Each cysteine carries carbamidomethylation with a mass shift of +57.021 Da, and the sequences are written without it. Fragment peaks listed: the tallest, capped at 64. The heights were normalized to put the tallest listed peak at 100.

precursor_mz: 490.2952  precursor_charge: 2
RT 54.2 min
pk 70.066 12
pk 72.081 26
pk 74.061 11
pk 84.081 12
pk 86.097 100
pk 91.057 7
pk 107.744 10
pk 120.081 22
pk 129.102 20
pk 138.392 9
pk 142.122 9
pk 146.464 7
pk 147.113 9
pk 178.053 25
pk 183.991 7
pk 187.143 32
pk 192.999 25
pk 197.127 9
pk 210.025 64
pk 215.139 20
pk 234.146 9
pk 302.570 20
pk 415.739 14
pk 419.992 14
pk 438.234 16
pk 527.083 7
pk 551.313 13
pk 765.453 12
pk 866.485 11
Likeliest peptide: ITTLLGFSK
P(correct): 99%
PTMs: none | Theoretical neutral mass: 978.5750 Da | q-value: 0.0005 | Protein match: Phenol acid carboxylase (ASPBRDRAFT_199644, A0A1L9U8G7) | Location: 101-109 | Observed mass: 978.576 Da
Marked peaks: 74.061 immonium T; 84.081 immonium K-NH3; 86.097 immonium L/I; 120.081 immonium F; 129.102 y1-H2O+; 147.113 y1+; 187.143 a2+; 197.127 b2-H2O+; 215.139 b2+; 234.146 y2+; 438.234 y4+; 551.313 y5+; 765.453 y7+; 866.485 y8+

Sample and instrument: Sampled organism(s): Aspergillus brasiliensis CBS 101740. Conditions of this sample: strain: CBS 101740; material: conidia; treatment: untreated control; dose: 0 J/cm2. The peptides result from digestion with trypsin. The mass spectrometer used for acquisition was Q Exactive HF.